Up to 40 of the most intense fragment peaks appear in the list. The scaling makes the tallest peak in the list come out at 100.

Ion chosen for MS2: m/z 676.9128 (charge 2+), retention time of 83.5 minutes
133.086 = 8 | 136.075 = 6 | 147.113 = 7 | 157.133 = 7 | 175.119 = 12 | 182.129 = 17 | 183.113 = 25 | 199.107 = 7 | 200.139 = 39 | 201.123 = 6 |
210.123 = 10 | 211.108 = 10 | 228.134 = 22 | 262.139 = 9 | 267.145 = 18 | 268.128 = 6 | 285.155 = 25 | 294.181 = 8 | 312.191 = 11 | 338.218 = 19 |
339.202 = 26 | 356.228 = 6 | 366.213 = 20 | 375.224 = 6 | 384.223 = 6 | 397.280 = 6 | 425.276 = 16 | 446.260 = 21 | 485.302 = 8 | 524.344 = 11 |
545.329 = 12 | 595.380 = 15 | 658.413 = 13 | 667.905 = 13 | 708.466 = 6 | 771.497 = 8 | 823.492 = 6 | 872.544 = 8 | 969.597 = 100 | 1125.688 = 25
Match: QVGVPTILVALN(+0.98)K (confidence 99%)
Error: +2.6 ppm; Share of listed intensity explained: 77%; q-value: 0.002; Residues whose order the peaks leave open: Q1-V2
Assigned peaks:
969.597	y(9)
200.139	a(2)
1125.688	y(11)
285.155	b(3)
228.134	b(2)
446.260	y(4)
366.213	b(4)-H2O
267.145	b(3)-H2O
425.276	PTIL internal
595.380	PTILVA internal
658.413	y(6)
667.905	precursor-H2O²⁺
545.329	y(5)
524.344	PTILV internal
312.191	PTI internal
211.108	b(2)-NH3
210.123	b(2)-H2O
262.139	y(2)
485.302	y(9)²⁺
294.181	PTI-H2O internal
771.497	y(7)
872.544	y(8)
147.113	y(1)
199.107	PT internal
397.280	ILVA internal
268.128	b(3)-NH3
384.223	b(4)
356.228	a(4)
375.224	y(3)

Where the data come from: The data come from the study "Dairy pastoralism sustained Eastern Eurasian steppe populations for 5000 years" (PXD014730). Enzyme used for proteolysis: trypsin. Instrument used: Q Exactive.